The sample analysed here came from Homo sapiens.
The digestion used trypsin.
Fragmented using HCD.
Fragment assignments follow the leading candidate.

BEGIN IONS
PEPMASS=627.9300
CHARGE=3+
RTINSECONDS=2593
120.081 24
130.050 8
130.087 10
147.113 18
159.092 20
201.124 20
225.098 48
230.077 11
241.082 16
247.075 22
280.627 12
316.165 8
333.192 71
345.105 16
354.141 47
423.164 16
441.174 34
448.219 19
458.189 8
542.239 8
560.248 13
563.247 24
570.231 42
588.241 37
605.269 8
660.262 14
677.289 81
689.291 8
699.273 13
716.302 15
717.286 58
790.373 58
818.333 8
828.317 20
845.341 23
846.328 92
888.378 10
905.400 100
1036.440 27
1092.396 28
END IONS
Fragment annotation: y1 (147.113) | y2 (333.192) | y3 (448.219) | y4 (563.247) | y5 (677.289) | y6 (790.373) | y7 (905.400) | y8 (1036.440) | b2 (225.098) | b3 (354.141) | b4 (441.174) | b5 (588.241) | b6 (716.302) | b7 (845.341) | b12++ (717.286) | y1-NH3 (130.087) | y2-NH3 (316.165) | y5-NH3 (660.262) | y7-NH3 (888.378) | b4-H2O (423.164) | b5-H2O (570.231) | b6-NH3 (699.273) | b7-NH3 (828.317) | a5 (560.248) | int ND (230.077) | int MD (247.075) | int NDD (345.105) | int DLND (458.189) | imm F (120.081) | imm W (159.092)
Match: SHESFQEMDLNDDWK at M+1
Confidence: 0.85
Close rivals: nothing close
Mods: none
Molecular formula: C80H113N21O30S
Calculated mass: 1879.7683 Da
Taxon: Homo sapiens